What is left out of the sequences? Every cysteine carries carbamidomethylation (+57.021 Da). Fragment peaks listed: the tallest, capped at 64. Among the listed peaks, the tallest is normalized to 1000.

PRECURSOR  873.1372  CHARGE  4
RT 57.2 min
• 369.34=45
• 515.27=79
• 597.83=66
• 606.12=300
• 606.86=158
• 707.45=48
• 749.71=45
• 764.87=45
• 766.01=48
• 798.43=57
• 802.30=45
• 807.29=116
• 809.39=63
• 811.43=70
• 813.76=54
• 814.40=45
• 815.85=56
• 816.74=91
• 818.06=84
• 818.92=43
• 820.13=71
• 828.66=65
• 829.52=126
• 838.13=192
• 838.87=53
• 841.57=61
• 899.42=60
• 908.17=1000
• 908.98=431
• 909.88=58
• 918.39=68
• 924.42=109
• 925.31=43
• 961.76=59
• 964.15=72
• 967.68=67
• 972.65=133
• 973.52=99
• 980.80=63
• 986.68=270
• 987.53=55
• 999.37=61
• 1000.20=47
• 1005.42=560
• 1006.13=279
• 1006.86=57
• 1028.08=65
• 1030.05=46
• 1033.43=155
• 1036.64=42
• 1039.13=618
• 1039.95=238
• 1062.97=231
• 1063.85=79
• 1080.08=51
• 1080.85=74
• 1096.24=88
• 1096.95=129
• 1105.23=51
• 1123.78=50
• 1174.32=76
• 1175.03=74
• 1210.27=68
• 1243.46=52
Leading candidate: SDTATGGESAGHATSSQEPSGCSDQRPAEDLNIR at M+1 (0.90)
Calculated mass: 3487.5142 Da
Matched intensity: 29%
Neutral mass: 3488.520 Da (M+1 peak)
Stretches of unproven order: S1-D2, T3-T5, G6-E8, S9-A13, P19-R34
What each peak is: y16++ 908.17, y29+++ 1005.42, b18++ 838.13, y17++ 972.65, y26+++ 924.42, y32+++ 1096.24, y21++ 1174.32, b14 1243.46, y19++ 1080.08, y18++ 1036.64

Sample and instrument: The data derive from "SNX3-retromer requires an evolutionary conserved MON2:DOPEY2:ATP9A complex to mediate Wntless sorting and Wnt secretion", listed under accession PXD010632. The material is from Homo sapiens. Conditions of this sample: strain: RPE-1; material: cell lysate; extract: GFP nanotrap immunoprecipitation; silac channels: GFP (light), GFP-SNX3 (medium), GFP-SNX12 (heavy). Digest: trypsin. Acquired on LTQ Orbitrap Velos with CID. MS2 resolution: low (0.5 m/z tolerance).